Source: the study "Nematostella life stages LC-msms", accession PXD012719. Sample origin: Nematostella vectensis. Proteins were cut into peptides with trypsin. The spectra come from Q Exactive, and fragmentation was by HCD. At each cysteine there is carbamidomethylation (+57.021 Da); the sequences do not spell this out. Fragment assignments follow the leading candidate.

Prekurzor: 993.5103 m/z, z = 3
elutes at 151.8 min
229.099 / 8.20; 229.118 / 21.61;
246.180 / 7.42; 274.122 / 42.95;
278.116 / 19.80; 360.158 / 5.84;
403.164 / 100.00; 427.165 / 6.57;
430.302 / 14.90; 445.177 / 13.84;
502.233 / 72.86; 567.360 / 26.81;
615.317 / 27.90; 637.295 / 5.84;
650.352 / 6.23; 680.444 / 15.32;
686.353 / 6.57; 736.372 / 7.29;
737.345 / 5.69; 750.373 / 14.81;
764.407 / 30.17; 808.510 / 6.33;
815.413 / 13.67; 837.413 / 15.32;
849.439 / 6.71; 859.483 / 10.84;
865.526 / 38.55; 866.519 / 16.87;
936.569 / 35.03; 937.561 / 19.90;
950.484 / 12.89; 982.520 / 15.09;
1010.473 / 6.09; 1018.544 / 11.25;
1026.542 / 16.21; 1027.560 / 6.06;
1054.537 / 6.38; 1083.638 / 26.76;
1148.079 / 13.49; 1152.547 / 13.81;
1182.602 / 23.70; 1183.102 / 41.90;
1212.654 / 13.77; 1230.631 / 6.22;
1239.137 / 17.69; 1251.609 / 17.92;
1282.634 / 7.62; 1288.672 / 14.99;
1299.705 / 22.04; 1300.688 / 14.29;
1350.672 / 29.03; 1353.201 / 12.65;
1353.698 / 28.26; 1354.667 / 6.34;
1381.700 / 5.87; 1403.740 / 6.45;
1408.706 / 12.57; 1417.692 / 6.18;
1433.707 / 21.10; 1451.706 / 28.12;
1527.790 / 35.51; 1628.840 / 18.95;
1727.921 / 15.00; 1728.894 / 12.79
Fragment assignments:
* 229.10 = int PM
* 229.12 = int VE
* 246.18 = y2
* 274.12 = b2
* 403.16 = b3
* 430.30 = y4
* 445.18 = int PMSE
* 502.23 = b4
* 567.36 = y5
* 615.32 = b5
* 650.35 = y12++
* 680.44 = y6
* 686.35 = b6
* 764.41 = y14++
* 808.51 = y7
* 865.53 = y8
* 936.57 = y9
* 982.52 = y18++
* 1083.64 = y10
* 1152.55 = b10
* 1182.60 = y22++
* 1183.10 = y22++ isotope
* 1212.65 = y11
* 1230.63 = y23-NH3++
* 1239.14 = y23++
* 1251.61 = b11
* 1288.67 = y24++
* 1299.71 = y12
* 1350.67 = b12
* 1353.20 = y25++
* 1353.70 = y25++ isotope
* 1433.71 = b13-H2O
* 1451.71 = b13
* 1527.79 = y14
* 1628.84 = y15
* 1727.92 = y16
Hits:
* (carb)-MVEVLAEEAHVVTPMSEFAGQIHAIVK (prob. 0.80)
* other (prob. 0.20)
Measured neutral mass: 2977.509 Da